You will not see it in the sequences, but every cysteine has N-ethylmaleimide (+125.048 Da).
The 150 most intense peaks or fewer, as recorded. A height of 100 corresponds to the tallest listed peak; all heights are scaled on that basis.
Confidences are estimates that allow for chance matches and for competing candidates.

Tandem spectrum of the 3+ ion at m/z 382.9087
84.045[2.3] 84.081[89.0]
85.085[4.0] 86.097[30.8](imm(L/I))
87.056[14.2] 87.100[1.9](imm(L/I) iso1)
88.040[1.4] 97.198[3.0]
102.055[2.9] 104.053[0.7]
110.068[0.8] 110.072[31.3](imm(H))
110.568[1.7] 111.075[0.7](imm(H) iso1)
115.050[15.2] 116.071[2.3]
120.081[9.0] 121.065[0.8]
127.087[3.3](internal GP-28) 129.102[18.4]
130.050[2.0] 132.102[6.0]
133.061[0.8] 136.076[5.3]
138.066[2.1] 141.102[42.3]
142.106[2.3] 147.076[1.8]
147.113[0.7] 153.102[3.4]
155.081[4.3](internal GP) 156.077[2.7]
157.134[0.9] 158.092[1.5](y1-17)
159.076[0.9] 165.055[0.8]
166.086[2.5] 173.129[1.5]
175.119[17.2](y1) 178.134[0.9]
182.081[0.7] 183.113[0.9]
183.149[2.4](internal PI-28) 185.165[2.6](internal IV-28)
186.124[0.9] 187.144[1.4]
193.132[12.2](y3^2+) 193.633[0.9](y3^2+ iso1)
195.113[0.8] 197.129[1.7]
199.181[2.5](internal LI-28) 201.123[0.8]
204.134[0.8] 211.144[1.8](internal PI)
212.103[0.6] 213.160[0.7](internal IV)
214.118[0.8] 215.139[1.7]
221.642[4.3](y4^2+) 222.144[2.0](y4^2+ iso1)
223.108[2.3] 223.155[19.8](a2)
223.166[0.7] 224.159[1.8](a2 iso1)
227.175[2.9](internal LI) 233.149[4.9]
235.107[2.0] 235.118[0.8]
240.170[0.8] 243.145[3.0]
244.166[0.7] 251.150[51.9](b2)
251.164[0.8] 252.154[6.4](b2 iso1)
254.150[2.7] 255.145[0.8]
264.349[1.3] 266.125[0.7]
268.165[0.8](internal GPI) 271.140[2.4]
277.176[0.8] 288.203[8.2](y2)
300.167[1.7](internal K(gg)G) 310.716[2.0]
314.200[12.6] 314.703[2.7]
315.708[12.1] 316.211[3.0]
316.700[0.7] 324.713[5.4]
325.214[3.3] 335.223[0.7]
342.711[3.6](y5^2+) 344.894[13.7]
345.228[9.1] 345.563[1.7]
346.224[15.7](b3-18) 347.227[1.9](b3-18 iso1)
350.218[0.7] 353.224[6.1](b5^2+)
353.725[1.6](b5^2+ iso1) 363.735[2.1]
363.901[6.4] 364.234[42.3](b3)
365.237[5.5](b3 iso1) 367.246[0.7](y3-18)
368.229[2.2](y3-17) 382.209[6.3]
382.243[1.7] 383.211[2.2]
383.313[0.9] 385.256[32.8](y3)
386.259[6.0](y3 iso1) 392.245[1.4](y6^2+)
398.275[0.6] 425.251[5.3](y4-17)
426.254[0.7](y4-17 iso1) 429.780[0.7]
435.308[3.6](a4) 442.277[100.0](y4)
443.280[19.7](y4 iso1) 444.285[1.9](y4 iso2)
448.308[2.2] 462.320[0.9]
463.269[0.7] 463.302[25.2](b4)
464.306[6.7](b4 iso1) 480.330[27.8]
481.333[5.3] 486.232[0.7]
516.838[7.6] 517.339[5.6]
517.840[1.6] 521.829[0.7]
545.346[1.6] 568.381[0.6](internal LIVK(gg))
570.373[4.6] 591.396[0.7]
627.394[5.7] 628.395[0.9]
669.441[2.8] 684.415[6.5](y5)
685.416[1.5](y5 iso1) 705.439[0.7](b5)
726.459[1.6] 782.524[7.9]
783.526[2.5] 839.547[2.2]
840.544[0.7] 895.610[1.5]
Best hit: HLIVK(gg)GPIR [near certain]
Modifications: a diglycine remnant of ubiquitin on K5 | Formula: C52H91N17O12 | Precursor error: +0.8 ppm | Explained intensity: 53% | Backbone bonds with an ion: 7 of 8 | Protein: Small ribosomal subunit protein uS10 (rps-20, Q8WQA8) | Species: Caenorhabditis elegans | Specificity: one end was not made by the enzyme | Order not fixed by the main ion series: H1-L2

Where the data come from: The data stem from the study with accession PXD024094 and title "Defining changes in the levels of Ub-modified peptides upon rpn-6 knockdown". The biological material was derived from Caenorhabditis elegans. Experimental condition: material: whole worms; genotype: wild type; time: day 5 of adulthood; extract: diGly (K-ε-GG) peptide enrichment; treatment: vector RNAi (control). The digestion used trypsin. The measurements used Q Exactive HF as the mass spectrometer and HCD for fragmentation.